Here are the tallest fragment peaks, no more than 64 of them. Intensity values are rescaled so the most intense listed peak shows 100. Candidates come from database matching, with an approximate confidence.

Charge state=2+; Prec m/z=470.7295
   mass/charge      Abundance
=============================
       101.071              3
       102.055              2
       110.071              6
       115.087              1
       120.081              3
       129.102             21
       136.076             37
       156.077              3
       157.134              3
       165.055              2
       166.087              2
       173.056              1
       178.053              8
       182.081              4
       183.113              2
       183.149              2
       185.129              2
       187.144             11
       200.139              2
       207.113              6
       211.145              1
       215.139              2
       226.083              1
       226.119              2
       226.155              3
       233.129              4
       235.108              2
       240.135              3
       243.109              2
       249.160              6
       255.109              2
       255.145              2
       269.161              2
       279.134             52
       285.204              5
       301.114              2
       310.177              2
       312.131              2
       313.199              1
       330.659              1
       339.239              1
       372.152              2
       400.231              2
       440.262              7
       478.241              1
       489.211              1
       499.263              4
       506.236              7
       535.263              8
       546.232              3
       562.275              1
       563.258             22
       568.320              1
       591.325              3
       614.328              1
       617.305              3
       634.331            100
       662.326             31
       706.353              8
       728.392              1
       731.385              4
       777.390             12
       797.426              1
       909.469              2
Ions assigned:
634.331,a6
279.134,y2
136.076,immonium Y
662.326,b6
563.258,b5
777.390,y7
706.353,y6
535.263,a5
506.236,b4
207.113,a2
182.081,y1
591.325,y5
546.232,b5-NH3
235.108,b2
313.199,int RGV
489.211,b4-NH3
478.241,a4
Likeliest peptide: YADRGVPY
Probability correct: 99%
Calculated mass: 939.4450 Da; Mass error: -0.6 ppm; Backbone bonds with an ion: 7 of 7; Protein's organism: Caenorhabditis elegans; Precursor neutral mass: 939.444 Da

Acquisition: The analysed material came from Caenorhabditis elegans. Conditions of this sample: strain: syp-4::ha(ie29); gfp::cosa-1(meIs8); genotype: HA-tagged SYP-4, GFP-tagged COSA-1; material: meiotic nuclei from germline; time: young adult (48 hours after L1); medium: peptone-enriched nematode growth medium with E. coli OP50; treatment: bait: anti-HA antibody (SYP-4::HA); extract: anti-HA immunoprecipitation, in-gel digestion. The proteins had been digested by chymotrypsin.